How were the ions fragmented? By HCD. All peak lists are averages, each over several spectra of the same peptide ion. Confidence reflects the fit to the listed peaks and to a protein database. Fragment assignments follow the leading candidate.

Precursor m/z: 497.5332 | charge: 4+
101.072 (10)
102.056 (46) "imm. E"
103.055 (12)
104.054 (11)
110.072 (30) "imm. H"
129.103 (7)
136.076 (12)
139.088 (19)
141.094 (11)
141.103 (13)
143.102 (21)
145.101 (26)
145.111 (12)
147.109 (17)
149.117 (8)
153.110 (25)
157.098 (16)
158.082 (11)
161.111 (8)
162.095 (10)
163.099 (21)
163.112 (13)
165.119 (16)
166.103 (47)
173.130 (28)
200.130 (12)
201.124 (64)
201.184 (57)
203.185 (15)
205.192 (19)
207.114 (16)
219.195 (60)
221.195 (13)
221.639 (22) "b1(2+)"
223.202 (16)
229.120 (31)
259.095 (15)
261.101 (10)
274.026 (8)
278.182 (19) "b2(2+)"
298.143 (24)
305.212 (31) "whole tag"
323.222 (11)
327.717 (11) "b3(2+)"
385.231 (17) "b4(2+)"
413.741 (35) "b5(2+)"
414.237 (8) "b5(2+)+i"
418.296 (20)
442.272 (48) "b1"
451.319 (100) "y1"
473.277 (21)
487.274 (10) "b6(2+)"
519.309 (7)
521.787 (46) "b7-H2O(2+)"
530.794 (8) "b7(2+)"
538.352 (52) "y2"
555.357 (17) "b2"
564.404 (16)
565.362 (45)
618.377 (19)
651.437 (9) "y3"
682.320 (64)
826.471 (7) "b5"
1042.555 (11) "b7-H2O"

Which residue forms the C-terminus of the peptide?
The residue is lysine (K).

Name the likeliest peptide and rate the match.
(itraq8)-HIVDGFSFELSK(itraq8) (confidence 0.99)

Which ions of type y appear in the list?
y1, y2 and y3.

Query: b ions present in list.
b1, b2, b3, b4, b5, b6 and b7.

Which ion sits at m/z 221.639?
The signal at m/z 221.639 is annotated b1(2+): the first residue (H), charge 2+.

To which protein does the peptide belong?
Catalase HPII (katE, P21179), residues 522 to 533.